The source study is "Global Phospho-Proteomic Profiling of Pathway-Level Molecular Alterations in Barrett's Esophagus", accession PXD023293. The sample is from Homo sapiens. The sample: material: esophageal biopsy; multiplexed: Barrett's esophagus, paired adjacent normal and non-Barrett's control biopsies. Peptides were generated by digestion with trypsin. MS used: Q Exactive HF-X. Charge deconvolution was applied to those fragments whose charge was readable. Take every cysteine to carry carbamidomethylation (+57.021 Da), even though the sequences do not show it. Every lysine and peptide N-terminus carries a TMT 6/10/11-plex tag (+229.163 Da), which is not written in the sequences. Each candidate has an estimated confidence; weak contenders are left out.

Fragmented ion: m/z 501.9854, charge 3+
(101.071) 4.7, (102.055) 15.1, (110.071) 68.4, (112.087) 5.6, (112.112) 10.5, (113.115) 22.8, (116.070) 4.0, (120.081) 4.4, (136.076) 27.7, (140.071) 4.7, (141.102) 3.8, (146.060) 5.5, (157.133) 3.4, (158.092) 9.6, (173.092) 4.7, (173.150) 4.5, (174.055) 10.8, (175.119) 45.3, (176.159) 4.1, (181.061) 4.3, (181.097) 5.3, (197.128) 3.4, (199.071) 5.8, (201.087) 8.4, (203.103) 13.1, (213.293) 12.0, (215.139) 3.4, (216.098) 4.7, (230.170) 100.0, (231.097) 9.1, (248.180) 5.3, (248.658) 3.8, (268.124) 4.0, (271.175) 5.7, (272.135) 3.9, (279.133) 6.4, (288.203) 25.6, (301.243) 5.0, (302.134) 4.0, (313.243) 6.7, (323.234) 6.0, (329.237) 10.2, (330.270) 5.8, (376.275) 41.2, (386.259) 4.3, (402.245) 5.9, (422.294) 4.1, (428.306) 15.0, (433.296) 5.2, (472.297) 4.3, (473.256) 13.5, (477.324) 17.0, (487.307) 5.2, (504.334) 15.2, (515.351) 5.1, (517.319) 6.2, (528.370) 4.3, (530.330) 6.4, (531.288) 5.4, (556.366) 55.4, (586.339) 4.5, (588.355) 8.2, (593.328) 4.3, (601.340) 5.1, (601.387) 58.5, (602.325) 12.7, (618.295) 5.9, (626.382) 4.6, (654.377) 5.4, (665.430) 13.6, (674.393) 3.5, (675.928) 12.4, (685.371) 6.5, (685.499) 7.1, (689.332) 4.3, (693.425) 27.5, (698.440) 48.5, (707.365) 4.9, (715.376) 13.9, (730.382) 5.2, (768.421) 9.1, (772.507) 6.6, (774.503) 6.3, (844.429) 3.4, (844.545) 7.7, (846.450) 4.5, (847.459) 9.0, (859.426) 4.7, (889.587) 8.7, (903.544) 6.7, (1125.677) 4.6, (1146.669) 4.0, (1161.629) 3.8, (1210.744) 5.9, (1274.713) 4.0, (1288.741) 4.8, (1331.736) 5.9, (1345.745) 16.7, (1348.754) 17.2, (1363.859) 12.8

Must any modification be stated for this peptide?
None to report.

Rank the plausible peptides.
1. VVQHIPPQK: 0.99

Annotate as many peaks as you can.
imm(Q) 101.07, imm(H) 110.07, tag ion 230.17, a1 301.24, b1 329.24, y1 376.28, b2 428.31, y2-NH3 487.31, y2 504.33, a3 528.37, b3 556.37, y8 2+ 588.36, y3 601.39, a4 665.43, b4 693.43, y4 698.44

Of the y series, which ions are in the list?
y1, y2, y3, y4 and y8.

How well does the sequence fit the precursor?
Calculated m/z 501.9852 implies an error of +0.3 ppm.

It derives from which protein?
Endoplasmic reticulum transmembrane helix translocase (ATP13A1, Q9HD20), residues 390 to 398.